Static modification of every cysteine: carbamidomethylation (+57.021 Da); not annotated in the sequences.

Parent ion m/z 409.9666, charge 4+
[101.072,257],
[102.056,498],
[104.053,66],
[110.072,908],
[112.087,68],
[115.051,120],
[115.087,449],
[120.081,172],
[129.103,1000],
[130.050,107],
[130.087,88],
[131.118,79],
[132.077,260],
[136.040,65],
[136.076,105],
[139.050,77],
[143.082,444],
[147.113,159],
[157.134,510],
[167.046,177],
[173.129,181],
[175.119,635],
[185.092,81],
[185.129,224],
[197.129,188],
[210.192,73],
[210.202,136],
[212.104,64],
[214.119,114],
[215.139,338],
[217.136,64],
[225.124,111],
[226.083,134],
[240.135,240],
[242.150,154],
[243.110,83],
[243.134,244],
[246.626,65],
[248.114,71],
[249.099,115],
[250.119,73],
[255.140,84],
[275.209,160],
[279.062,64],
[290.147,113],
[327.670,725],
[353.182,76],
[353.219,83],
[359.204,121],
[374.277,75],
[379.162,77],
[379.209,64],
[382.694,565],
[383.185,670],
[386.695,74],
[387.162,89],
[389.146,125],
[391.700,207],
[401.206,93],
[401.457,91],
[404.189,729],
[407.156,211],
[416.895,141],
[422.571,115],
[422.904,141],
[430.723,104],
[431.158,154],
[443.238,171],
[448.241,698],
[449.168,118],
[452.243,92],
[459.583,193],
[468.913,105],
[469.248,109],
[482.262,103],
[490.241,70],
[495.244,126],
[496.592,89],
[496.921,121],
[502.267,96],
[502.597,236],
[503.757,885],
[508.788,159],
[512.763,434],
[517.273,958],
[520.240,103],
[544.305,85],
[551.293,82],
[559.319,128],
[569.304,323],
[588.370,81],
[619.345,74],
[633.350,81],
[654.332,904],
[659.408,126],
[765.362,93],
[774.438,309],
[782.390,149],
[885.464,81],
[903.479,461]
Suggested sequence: NQEKLELQHLNDR (0.99)
Chemical formula: C68H113N23O24
Monoisotopic mass: 1635.8329 Da
Precursor mass error: +2.7 ppm
Matched intensity: 52%
Backbone bonds with an ion: 11 of 12
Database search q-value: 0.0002
Stretches of unproven order: N1-Q2
Annotation: 101.072 = imm. Q; 102.056 = imm. E; 110.072 = imm. H; 112.087 = imm. R-NH3; 175.119 = y1; 215.139 = int. LE-CO; 225.124 = int. LE-H2O; 226.083 = b2-NH3; 242.150 = int. LQ; 243.110 = b2; 243.134 = int. LE; 290.147 = y2; 327.670 = y5++; 379.209 = int. LQH; 382.694 = y6-H2O++; 383.185 = y6-NH3++; 387.162 = y3-NH3; 391.700 = y6++; 404.189 = y3; 422.571 = y10+++; 422.904 = y10+++ 13C; 448.241 = y7++; 503.757 = y8-H2O++; 512.763 = y8++; 517.273 = y4; 569.304 = y9++; 633.350 = y10++; 654.332 = y5; 765.362 = y6-NH3; 782.390 = y6

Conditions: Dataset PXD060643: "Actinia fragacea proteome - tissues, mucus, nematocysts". The biological material was derived from Actinia fragacea. Sample details: extract: SDT buffer protein extract, trypsin digest. The protein sample was treated with trypsin for digestion. Fragment spectra were generated by HCD and measured on Q Exactive HF.